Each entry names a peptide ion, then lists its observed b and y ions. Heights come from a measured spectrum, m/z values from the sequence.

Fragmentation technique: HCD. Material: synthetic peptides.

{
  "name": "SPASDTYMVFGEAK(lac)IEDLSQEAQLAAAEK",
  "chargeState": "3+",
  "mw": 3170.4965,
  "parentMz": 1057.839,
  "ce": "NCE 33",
  "mzs": [147.113, 276.155, 347.193, 418.230, 489.267, 602.351, 722.299, 730.409, 801.446, 908.470, 1145.580],
  "intensities": [82.2, 34.6, 38.3, 66.0, 63.1, 44.7, 33.2, 72.3, 100.0, 49.5, 53.9],
  "annotation": ["y1", "y2", "y3", "y4", "y5", "y6", "b7", "y7", "y8", "y16 2+", "y11"]
}

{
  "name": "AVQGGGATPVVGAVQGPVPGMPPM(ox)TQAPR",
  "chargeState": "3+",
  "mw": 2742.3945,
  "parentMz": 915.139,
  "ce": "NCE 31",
  "mzs": [171.113, 175.119, 272.172, 299.171, 356.193, 408.705, 413.214, 457.232, 541.273, 551.263, 572.315, 599.789, 642.321, 726.360, 816.403, 838.442, 913.456, 937.510, 994.532, 1044.496, 1065.569, 1101.518, 1137.590, 1198.571, 1292.696, 1297.639, 1349.717, 1394.692, 1451.713, 1545.838, 1579.772],
  "intensities": [36.6, 98.2, 58.0, 33.0, 26.2, 11.6, 5.1, 100.0, 37.7, 13.9, 13.4, 35.4, 48.1, 94.9, 27.3, 20.3, 40.5, 14.8, 4.9, 6.9, 13.0, 6.3, 9.1, 24.0, 3.4, 0.9, 8.3, 1.1, 1.6, 1.2, 10.0],
  "annotation": ["b2", "y1", "y2", "b3", "b4", "y7 2+", "b5", "y8 2+", "b7", "y10 2+", "y5", "y11 2+", "b8", "y14 2+", "y7", "b10", "y8", "b11", "b12", "y9", "b13", "y10", "y23 2+", "y11", "b15", "y12", "b16", "y13", "y14", "b18", "y15"]
}

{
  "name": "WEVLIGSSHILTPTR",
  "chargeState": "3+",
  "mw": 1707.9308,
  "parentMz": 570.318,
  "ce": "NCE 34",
  "mzs": [175.119, 316.129, 373.219, 415.198, 419.251, 462.767, 474.267, 506.283, 534.793, 587.351, 591.336, 647.878, 697.412, 700.435, 761.933, 837.494, 924.526, 1011.558, 1068.580, 1181.664, 1294.748],
  "intensities": [32.9, 69.8, 34.8, 16.3, 23.3, 12.9, 37.9, 5.5, 55.3, 87.2, 55.5, 39.6, 20.3, 61.2, 10.7, 20.9, 22.4, 17.2, 100.0, 37.3, 8.7],
  "annotation": ["y1", "b2", "y3", "b3", "y7 2+", "y8 2+", "y4", "y9 2+", "y10 2+", "y5", "y11 2+", "y12 2+", "y13 2+", "y6", "y14 2+", "y7", "y8", "y9", "y10", "y11", "y12"]
}

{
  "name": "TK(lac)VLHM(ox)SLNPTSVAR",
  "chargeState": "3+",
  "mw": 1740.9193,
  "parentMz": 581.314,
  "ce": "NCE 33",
  "mzs": [175.119, 201.123, 246.156, 302.171, 315.682, 326.195, 345.224, 399.713, 401.239, 432.257, 443.229, 514.324, 533.304, 556.792, 614.809, 630.357, 651.382, 671.351, 720.885, 744.400, 798.418, 857.484, 885.450, 944.516, 998.534, 1091.551, 1112.577],
  "intensities": [20.2, 4.1, 9.4, 29.6, 29.4, 6.9, 4.5, 15.3, 12.7, 28.6, 22.5, 5.5, 29.7, 4.9, 7.4, 100.0, 8.6, 2.9, 5.0, 45.7, 3.3, 5.8, 16.5, 8.7, 9.7, 2.4, 10.4],
  "annotation": ["y1", "b3 2+", "y2", "b2", "y6 2+", "b5 2+", "y3", "b6 2+", "b3", "y4", "b7 2+", "b4", "y5", "b9 2+", "y11 2+", "y6", "b5", "y12 2+", "y13 2+", "y7", "b6", "y8", "b7", "y9", "b8", "y10", "b9"]
}

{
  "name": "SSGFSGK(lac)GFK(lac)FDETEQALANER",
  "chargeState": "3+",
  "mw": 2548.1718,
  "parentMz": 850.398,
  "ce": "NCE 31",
  "mzs": [175.071, 175.119, 232.093, 301.666, 304.162, 379.161, 390.680, 418.204, 464.214, 466.193, 489.242, 523.215, 564.272, 602.326, 673.363, 695.320, 711.828, 723.331, 759.841, 780.352, 801.421, 810.365, 927.421, 930.464, 974.434, 1031.512, 1066.495, 1127.537, 1160.554, 1274.605, 1275.581, 1389.632, 1422.650, 1518.675],
  "intensities": [7.6, 45.7, 12.6, 1.4, 19.4, 8.3, 0.7, 45.1, 3.9, 8.7, 96.6, 4.3, 5.5, 100.0, 71.7, 5.3, 0.7, 20.0, 0.2, 8.8, 72.6, 4.8, 5.6, 46.8, 2.9, 23.4, 0.5, 9.0, 9.5, 3.0, 24.2, 5.3, 10.0, 1.9],
  "annotation": ["b2", "y1", "b3", "y5 2+", "y2", "b4", "b8 2+", "y3", "b9 2+", "b5", "y4", "b6", "b10 2+", "y5", "y6", "b12 2+", "y12 2+", "b7", "b13 2+", "b8", "y7", "b14 2+", "b9", "y8", "b17 2+", "y9", "b19 2+", "b10", "y10", "b11", "y11", "b12", "y12", "b13"]
}

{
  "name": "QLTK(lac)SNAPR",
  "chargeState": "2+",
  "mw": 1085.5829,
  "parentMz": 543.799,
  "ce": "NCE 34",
  "mzs": [175.119, 242.150, 272.172, 272.646, 343.209, 372.698, 372.704, 423.227, 457.252, 543.314, 544.284, 744.389, 744.400, 845.448, 912.479, 958.532],
  "intensities": [28.6, 7.1, 33.3, 0.9, 9.9, 4.8, 4.8, 6.6, 20.7, 11.2, 100.0, 36.4, 36.4, 97.0, 1.3, 9.3],
  "annotation": ["y1", "b2", "y2", "y5 2+", "y3", "b6 2+", "y6 2+", "y7 2+", "y4", "b4", "y5", "b6", "y6", "y7", "b8", "y8"]
}